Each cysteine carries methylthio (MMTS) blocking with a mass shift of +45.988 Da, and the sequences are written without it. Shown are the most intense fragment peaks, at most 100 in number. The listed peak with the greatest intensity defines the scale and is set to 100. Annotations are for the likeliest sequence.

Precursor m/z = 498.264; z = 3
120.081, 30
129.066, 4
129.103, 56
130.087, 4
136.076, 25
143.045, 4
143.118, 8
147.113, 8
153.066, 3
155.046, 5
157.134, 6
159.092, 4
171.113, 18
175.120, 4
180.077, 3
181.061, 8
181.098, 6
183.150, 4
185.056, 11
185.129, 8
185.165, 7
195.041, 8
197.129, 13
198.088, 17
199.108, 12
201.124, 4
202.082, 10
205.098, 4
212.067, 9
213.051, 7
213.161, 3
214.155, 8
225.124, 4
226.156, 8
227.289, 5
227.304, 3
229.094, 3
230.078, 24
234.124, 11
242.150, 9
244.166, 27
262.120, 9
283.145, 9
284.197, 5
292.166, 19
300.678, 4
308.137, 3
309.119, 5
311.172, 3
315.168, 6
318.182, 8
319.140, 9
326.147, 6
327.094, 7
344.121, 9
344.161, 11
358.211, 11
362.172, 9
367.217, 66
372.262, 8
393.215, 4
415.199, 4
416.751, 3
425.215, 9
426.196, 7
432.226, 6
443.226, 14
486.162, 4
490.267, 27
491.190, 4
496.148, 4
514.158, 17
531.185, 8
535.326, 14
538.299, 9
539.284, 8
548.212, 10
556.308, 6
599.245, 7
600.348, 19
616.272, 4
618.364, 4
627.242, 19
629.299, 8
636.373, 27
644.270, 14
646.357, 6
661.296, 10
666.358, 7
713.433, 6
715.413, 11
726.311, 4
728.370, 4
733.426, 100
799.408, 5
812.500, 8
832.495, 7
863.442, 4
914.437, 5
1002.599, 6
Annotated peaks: y1 = 147.113, y2 = 244.166, y3 = 372.262, y4 = 535.326, y5 = 636.373, y6 = 733.426, y6^2 = 367.217, y7 = 832.495, y7^2 = 416.751, y9 = 1002.599, b2 = 230.078, b3 = 344.121, b4 = 491.190, b5 = 548.212, b6 = 661.296, y1-18 = 129.103, y1-17 = 130.087, y2-18 = 226.156, y5-18 = 618.364, y6-18 = 715.413, y6-18^2 = 358.211, b2-18 = 212.067, b2-17 = 213.051, b3-17 = 327.094, b5-17 = 531.185, b6-17 = 644.270, a2 = 202.082, internal GL-28 = 143.118, internal GL = 171.113, internal PT-18 = 181.098, internal LV-28 = 185.165, internal VP = 197.129, internal PT = 199.108, internal FG = 205.098, internal LV = 213.161, internal NN = 229.094, internal NF-28 = 234.124, internal NF = 262.120, internal YK = 292.166, internal FGL = 318.182, internal NFG = 319.140, internal PTY-18 = 344.161, internal PTY = 362.172, internal TYK = 393.215, internal NFGL = 432.226, internal PTYK = 490.267, imm F = 120.081, imm Y = 136.076
Call: DNNFGLVPTYKPK
P(correct): 0.99
Mods: none | Molecular formula: C69H105N17O20 | Share of listed intensity explained: 67% | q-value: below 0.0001 | Observed mass: 1491.770 Da | Order taken from the database: D1-N2

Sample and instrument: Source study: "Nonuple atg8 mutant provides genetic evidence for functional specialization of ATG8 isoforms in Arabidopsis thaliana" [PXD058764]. Species sampled: Arabidopsis thaliana. Recorded for this sample: strain: Col-0; material: seedlings, 7-day-old; extract: streptavidin pull-down of biotinylated proteins, on-bead trypsin digest. Digestion protease: trypsin. The instrument in this experiment was Orbitrap Exploris 480; ions were fragmented by HCD.